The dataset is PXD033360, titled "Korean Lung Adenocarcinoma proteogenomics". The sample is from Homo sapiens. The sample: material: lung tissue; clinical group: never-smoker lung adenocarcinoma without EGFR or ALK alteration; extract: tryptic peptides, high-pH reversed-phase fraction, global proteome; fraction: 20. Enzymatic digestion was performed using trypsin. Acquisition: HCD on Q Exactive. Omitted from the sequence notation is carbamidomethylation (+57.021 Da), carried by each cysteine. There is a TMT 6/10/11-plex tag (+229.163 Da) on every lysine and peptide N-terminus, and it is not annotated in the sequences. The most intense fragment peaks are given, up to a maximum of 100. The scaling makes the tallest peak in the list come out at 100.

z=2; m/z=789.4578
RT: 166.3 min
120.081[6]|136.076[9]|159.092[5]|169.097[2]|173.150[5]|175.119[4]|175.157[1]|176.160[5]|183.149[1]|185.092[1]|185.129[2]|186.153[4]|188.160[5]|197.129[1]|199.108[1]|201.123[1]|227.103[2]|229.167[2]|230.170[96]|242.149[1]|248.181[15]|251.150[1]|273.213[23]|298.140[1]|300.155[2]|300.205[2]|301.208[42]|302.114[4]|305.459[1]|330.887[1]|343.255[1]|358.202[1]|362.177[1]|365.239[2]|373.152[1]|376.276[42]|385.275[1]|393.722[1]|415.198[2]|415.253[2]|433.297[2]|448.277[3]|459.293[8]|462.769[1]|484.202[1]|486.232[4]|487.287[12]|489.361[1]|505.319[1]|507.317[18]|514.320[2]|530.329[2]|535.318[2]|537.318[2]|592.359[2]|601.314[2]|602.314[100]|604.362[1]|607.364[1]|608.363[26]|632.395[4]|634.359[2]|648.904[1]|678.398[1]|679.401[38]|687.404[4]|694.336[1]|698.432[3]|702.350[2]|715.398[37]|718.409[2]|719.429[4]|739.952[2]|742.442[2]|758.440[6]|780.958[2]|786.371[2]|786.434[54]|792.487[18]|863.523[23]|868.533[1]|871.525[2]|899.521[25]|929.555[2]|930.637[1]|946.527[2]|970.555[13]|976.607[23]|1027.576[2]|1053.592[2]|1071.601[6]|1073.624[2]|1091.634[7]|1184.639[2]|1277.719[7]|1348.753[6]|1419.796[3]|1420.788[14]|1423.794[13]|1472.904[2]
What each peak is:
376.276,y1 +K
507.317,y2 +M
608.363,y3 +T
679.401,y4 +A
792.487,y5 +I
863.523,y6 +A
976.607,y7 +I
1091.634,y8 +D
1277.719,y9 +W
301.208,b1 +A
487.287,b2 +W
602.314,b3 +D
715.398,b4 +I
786.434,b5 +A
899.521,b6 +I
970.555,b7 +A
1071.601,b8 +T
1073.624,y8-H2O
537.318,y8-H2O(2+)
1053.592,b8-H2O
1184.639,b9-H2O
273.213,a1
459.293,a2
687.404,a4
758.440,a5
871.525,a6
185.129,IA internal
300.155,DIA internal
302.114,WD internal
415.198,WDI internal
486.232,WDIA internal
159.092,Imm-W
230.170,intact tag
Candidates, best first:
1) AWDIAIATMK 0.99
Formula: C67[13C]8H122N14[15N]2O18S
Mass error: -2.7 ppm
Intensity explained: 79%
Backbone bonds with an ion: 9 of 9
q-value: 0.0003
Protein's organism: Homo sapiens
Precursor neutral mass: 1576.901 Da